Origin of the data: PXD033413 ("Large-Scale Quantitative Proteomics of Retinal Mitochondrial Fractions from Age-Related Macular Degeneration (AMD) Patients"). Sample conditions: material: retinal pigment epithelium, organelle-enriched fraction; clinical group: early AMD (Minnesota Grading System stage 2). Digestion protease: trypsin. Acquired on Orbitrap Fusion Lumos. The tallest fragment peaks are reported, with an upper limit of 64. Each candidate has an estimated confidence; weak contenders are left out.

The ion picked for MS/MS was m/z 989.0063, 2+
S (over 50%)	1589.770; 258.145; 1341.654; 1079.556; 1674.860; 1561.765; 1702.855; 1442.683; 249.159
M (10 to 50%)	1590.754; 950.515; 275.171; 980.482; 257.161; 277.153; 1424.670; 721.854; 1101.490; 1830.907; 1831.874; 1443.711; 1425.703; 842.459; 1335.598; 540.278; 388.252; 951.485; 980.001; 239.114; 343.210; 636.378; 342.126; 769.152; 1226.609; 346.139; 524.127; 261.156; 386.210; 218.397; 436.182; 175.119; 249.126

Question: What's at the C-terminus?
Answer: Lysine, K.

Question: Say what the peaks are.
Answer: 249.126 -> int. TF, 257.161 -> y2-18, 258.145 -> y2-17, 275.171 -> y2, 343.210 -> b3, 388.252 -> y3, 540.278 -> b9(2+), 636.378 -> y5, 721.854 -> b12(2+), 950.515 -> b8, 980.001 -> precursor-18(2+), 980.482 -> precursor-17(2+), 1079.556 -> b9, 1226.609 -> b10, 1341.654 -> b11, 1424.670 -> b12-18, 1442.683 -> b12, 1561.765 -> a13, 1589.770 -> b13, 1674.860 -> a14, 1702.855 -> b14, 1830.907 -> b15

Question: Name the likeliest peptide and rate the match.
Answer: VSRPYSFIEFDTFIQK
Est. probability: 99%

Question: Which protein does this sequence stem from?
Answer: Vesicle-trafficking protein SEC22b (SEC22B, O75396), residues 106 to 121.

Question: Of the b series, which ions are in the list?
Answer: b3, b8, b9, b10, b11, b12, b13, b14 and b15.